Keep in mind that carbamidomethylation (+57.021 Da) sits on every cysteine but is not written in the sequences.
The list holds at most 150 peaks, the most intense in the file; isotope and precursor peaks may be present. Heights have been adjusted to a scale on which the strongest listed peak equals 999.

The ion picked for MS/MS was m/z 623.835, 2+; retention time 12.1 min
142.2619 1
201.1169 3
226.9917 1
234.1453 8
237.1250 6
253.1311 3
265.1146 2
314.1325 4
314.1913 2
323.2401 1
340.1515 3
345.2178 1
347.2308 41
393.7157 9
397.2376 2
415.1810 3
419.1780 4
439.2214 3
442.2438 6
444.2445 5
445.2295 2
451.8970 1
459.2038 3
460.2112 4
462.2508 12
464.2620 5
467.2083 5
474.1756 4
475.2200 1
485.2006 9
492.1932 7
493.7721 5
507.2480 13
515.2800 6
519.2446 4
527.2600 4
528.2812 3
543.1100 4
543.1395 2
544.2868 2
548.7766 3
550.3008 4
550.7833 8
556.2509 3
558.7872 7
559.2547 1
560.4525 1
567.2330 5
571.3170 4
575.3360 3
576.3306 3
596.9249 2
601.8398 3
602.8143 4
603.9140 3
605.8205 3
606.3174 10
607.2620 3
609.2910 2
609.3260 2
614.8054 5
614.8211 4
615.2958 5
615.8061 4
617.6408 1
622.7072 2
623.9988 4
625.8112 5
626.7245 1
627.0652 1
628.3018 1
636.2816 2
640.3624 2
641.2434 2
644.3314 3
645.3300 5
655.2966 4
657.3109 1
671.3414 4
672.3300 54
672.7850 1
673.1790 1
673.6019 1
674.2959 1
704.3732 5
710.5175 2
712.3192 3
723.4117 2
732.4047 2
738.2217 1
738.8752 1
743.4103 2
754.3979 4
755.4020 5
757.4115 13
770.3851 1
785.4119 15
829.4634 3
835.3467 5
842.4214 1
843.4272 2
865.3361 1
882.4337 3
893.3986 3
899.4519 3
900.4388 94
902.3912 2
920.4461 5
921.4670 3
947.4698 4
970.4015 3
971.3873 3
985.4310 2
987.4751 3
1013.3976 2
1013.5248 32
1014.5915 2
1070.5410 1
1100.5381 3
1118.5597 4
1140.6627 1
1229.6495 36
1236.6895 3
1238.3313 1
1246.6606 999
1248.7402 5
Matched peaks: 1246.66 = precursor, 900.44 = b8, 672.33 = b6, 347.23 = y3, 1013.52 = b9, 785.41 = b7, 462.25 = y4, 550.78 = b10++, 234.15 = y2, 442.24 = b4, 704.37 = y6, 444.24 = y4-H2O, 920.45 = y8, 655.30 = b6-NH3, 644.33 = a6, 575.34 = y5, 882.43 = b8-H2O, 445.23 = y4-NH3
Peptide candidates:
  GLRDTEIDLSK: 90%
PTMs: none; Elemental formula: C52H91N15O20; Theoretical neutral mass: 1245.6565 Da; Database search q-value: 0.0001

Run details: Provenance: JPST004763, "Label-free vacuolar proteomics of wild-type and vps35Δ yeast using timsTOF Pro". Origin (species): Saccharomyces cerevisiae. Conditions of this sample: strain: BY4741; material: isolated vacuoles; genotype: vps35 deletion; time: stationary phase. The sample was digested using trypsin. Which instrument? timsTOF Pro.